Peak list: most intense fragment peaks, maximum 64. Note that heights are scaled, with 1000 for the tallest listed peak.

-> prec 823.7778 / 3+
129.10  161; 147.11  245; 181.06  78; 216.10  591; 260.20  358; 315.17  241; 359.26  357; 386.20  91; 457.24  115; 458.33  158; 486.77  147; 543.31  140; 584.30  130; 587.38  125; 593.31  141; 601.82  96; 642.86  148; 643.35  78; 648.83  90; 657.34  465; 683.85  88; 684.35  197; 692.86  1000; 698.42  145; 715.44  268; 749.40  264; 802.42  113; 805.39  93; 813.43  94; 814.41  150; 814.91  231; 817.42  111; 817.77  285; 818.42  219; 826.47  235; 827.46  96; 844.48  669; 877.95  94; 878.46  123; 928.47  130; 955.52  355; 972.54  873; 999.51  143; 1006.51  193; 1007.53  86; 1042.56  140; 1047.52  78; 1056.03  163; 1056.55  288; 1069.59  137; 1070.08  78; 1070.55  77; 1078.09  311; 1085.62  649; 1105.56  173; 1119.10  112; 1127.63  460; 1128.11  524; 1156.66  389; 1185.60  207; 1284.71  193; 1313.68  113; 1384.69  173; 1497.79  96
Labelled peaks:
  147.11 y1 +K
  260.20 y2 +L
  359.26 y3 +V
  458.33 y4 +V
  587.38 y5 +E
  715.44 y6 +Q
  844.48 y7 +E
  972.54 y8 +Q
  486.77 y8²⁺
  1085.62 y9 +L
  543.31 y9²⁺
  1156.66 y10 +A
  1284.71 y11 +Q
  642.86 y11²⁺
  1042.56 y18²⁺
  1078.09 y19²⁺ +A
  1127.63 y20²⁺ +V
  216.10 b2 +SQ
  315.17 b3 +V
  386.20 b4 +A
  457.24 b5 +A
  698.42 b7 +KL
  826.47 b8 +Q
  955.52 b9 +E
  1185.60 b11 +TE
  593.31 b11²⁺
  1313.68 b12 +Q
  657.34 b12²⁺
  1384.69 b13 +A
  692.86 b13²⁺
  1497.79 b14 +L
  749.40 b14²⁺
  813.43 b15²⁺ +Q
  877.95 b16²⁺ +E
  1056.03 b19²⁺ +QEV
  1105.56 b20²⁺ +V
  129.10 y1-H2O
  827.46 y7-NH3
  1119.10 y20-NH3²⁺
  584.30 b11-H2O²⁺
  648.83 b12-NH3²⁺
  683.85 b13-H2O²⁺
  684.35 b13-NH3²⁺
  1047.52 b19-NH3²⁺
  817.77 precursor-H2O³⁺
Proposed sequence: SQVAAKLQETEQALQEQEVVLK
Confidence: very high, 99%
Precursor error: -0.3 ppm
Cleavages seen: 18 of 21

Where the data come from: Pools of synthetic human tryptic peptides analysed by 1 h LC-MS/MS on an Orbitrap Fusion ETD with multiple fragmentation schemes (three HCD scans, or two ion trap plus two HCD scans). Sample details: run type: standard. The experiment used HCD for fragmentation. The peptides are synthetic standards.